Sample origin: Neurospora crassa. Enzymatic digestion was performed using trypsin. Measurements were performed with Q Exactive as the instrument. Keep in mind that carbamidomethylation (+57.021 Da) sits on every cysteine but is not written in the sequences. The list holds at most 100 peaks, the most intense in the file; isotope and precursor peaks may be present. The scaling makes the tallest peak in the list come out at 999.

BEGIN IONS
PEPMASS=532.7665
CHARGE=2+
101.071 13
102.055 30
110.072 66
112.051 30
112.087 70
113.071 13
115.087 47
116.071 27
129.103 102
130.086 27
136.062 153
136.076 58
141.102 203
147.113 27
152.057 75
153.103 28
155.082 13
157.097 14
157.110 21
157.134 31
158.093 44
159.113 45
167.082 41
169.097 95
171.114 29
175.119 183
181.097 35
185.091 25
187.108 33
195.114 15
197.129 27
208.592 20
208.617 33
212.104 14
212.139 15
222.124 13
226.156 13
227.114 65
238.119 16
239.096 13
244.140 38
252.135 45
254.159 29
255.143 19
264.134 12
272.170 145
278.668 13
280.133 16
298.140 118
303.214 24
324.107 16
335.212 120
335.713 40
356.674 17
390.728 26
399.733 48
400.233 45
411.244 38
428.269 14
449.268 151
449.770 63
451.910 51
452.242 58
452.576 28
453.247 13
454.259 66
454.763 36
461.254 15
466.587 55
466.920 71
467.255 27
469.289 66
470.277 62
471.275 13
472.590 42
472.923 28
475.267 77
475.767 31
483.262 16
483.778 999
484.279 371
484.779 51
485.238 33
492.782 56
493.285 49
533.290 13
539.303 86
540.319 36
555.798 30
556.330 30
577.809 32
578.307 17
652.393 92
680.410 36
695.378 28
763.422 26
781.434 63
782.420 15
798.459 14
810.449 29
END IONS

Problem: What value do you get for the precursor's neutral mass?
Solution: The neutral mass is 1063.518 Da, from (m/z − 1.00728) × 2.

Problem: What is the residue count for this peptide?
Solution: A total of 8 residues.

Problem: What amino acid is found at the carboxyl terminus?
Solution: Arginine [R].

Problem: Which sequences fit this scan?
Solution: S[Phospho]VELQRPR
Confidence in the match: firm

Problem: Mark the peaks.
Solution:
483.78 → p-H3PO4 2+
484.28 → p-H3PO4 2+ isotope
175.12 → y1
449.27 → y7 2+
272.17 → y2
335.21 → y5 2+
298.14 → b3-H3PO4
169.10 → b2-H3PO4
652.39 → y5-NH3
539.30 → y4-NH3
112.09 → imm R-NH3
449.77 → y7 2+ isotope
781.43 → y6-NH3
484.78 → p-H3PO4 2+ 2nd isotope
399.73 → y6 2+
400.23 → y6 2+ isotope
158.09 → y1-NH3
335.71 → y5 2+ isotope
411.24 → y3-NH3
556.33 → y4
102.06 → imm E
254.16 → y2-H2O
695.38 → b6-H3PO4
390.73 → y6-H2O 2+
157.11 → y1-H2O
255.14 → y2-NH3
798.46 → y6
428.27 → y3
278.67 → y4 2+
101.07 → imm Q